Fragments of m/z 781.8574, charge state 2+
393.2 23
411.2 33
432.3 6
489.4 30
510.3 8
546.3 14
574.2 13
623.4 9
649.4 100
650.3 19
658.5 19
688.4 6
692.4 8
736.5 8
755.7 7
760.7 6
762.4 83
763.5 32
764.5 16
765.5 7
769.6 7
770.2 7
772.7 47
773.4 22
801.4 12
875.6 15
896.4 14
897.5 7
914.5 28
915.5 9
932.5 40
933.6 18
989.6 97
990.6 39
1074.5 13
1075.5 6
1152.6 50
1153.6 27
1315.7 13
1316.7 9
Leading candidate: C(cam)SYYGGLIC(cam)GGLSR
Confidence in the match: firm
Mods: carbamidomethylation on C1 and carbamidomethylation on C9
Chemical formula: C66H103N19O21S2
Calculated monoisotopic mass: 1561.7017 Da
Precursor error: -1.0 ppm
Bond coverage: 9 of 13
Marked peaks:
m/z 393.2: b(3)-H2O
m/z 411.2: b(3)
m/z 432.3: y(4)
m/z 489.4: y(5)
m/z 546.3: a(4)
m/z 574.2: b(4)
m/z 649.4: y(6)
m/z 650.3: y(6) 13C
m/z 658.5: y(12)++
m/z 688.4: b(6)
m/z 762.4: y(7)
m/z 763.5: y(7) 13C
m/z 772.7: p-H2O++
m/z 801.4: b(7)
m/z 875.6: y(8)
m/z 896.4: b(8)-H2O
m/z 897.5: b(8)-H2O 13C
m/z 914.5: b(8) or y(9)-H2O
m/z 932.5: y(9)
m/z 933.6: y(9) 13C
m/z 989.6: y(10)
m/z 990.6: y(10) 13C
m/z 1074.5: b(9)
m/z 1075.5: b(9) 13C
m/z 1152.6: y(11)
m/z 1153.6: y(11) 13C
m/z 1315.7: y(12)
m/z 1316.7: y(12) 13C

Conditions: This sample is of Magallana gigas origin. Recorded for this sample: material: gill mitochondria; extract: phosphoprotein-enriched mitochondrial proteins. Enzyme: trypsin. These are CID spectra. Fragment masses are of low resolution, good to about 0.5 m/z.